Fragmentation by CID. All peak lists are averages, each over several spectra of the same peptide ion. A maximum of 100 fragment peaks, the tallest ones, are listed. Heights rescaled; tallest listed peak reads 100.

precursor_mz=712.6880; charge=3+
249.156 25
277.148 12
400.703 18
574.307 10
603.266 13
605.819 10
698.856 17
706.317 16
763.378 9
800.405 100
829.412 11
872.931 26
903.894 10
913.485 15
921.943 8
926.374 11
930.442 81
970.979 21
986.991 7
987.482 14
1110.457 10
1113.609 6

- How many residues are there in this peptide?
  19 residues in total.

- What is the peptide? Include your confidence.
  #1 YIDSNFEGPSLLPEDPSKK	99%

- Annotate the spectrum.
  574.307 = y5, 800.405 = y7, 400.703 = y7^2, 913.485 = y8, 1113.609 = y10, 605.819 = y11^2, 698.856 = y13^2, 829.412 = y15^2, 872.931 = y16^2, 930.442 = y17^2, 986.991 = y18^2, 277.148 = b2, 926.374 = b8, 1110.457 = b10, 763.378 = y14-18^2, 921.943 = y17-17^2, 249.156 = a2, 987.482 = y18^2+i